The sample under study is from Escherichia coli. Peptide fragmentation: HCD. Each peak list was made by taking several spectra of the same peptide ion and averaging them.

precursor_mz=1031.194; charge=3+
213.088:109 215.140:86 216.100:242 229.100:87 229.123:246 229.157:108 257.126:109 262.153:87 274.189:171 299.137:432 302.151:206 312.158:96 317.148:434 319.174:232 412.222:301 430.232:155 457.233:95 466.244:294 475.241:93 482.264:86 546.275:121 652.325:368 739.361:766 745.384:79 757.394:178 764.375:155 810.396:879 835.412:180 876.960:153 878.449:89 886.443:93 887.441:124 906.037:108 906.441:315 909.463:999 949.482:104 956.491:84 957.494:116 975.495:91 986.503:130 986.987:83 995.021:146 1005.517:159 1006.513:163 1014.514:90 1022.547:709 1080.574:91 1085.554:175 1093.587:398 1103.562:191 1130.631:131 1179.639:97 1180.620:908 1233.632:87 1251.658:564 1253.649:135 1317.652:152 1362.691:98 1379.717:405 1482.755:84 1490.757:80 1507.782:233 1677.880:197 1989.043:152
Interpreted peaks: 262.153 is y2, 319.174 is y3, 466.244 is y4, 652.325 is y5, 739.361 is y6, 810.396 is y7, 909.463 is y8, 1022.547 is y9, 1093.587 is y10, 1180.620 is y11, 1251.658 is y12, 1379.717 is y13, 1507.782 is y14, 1677.880 is y16, 1989.043 is y19, 995.021 is y19++, 216.100 is b2, 317.148 is b3, 430.232 is b4, 757.394 is b7, 975.495 is b9, 1103.562 is b11, 302.151 is y3-NH3, 1005.517 is y9-NH3, 1362.691 is y13-NH3, 1490.757 is y14-NH3, 745.384 is y14-H2O++, 986.503 is y19-NH3++, 299.137 is b3-H2O, 412.222 is b4-H2O, 887.441 is b8-NH3, 957.494 is b9-H2O, 1014.514 is b10-H2O, 1085.554 is b11-H2O, 213.088 is internal PD, 215.140 is internal TL, 229.100 is internal PM, 257.126 is internal QQ, 312.158 is internal PDV, 475.241 is internal PMVF, 482.264 is internal PDVGL, 546.275 is internal PMVFA, 1006.513 is y9-NH3 isotope
Match: TNTLPMVFAGAPDVGLQQASAIVASWFGSR
Reliability: secure
Modified residues: none | Calculated monoisotopic mass: 3090.5597 Da | Cleavages seen: 20 of 29 | Protein: Cyclic di-GMP-binding protein (bcsB, P37652) | Order not shown by the fragments: T1-N2, P5-V7, F8-A9, G10-A11, P12-V14, G15-L16, S29-R30